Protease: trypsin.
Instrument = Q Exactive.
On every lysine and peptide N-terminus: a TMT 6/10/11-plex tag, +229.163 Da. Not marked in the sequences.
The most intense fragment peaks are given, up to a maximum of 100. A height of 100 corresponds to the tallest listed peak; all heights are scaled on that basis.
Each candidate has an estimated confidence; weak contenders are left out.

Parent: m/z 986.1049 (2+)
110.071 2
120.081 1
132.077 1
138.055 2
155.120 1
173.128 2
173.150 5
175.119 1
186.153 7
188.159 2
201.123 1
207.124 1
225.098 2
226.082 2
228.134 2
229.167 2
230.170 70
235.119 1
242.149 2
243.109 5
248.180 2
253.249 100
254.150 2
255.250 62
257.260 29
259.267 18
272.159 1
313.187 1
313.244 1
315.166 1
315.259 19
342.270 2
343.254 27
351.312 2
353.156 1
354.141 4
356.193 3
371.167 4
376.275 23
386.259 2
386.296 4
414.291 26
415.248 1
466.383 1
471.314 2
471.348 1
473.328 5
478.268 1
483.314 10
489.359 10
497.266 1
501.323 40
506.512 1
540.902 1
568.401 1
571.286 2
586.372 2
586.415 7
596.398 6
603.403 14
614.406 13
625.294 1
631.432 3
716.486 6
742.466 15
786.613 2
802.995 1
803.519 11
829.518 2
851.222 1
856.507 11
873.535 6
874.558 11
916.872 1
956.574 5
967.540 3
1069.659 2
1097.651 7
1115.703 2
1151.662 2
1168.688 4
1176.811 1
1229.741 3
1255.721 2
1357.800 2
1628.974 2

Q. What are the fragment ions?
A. 376.275 = y1, 489.359 = y2, 603.403 = y3, 716.486 = y4, 803.519 = y5, 874.558 = y6, 1115.703 = y8, 1229.741 = y9, 1357.800 = y10, 343.254 = b1, 414.291 = b2, 501.323 = b3, 614.406 = b4, 742.466 = b5, 856.507 = b6, 1097.651 = b8, 1168.688 = b9, 1255.721 = b10, 471.348 = y2-H2O, 586.372 = y3-NH3, 483.314 = b3-H2O, 596.398 = b4-H2O, 967.540 = b7-NH3, 1151.662 = b9-NH3, 315.259 = a1, 386.296 = a2, 473.328 = a3, 586.415 = a4, 1069.659 = a8, 173.128 = int(SI-CO), 201.123 = int(SI), 228.134 = int(LN), 242.149 = int(IQ), 243.109 = int(QN), 254.150 = int(ASI-H2O), 272.159 = int(ASI), 313.187 = int(QLA), 315.166 = int(SLN), 356.193 = int(IQN), 371.167 = int(QNQ), 230.170 = whole tag

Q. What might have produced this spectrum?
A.
- IASIQNQLASLNLK - 99%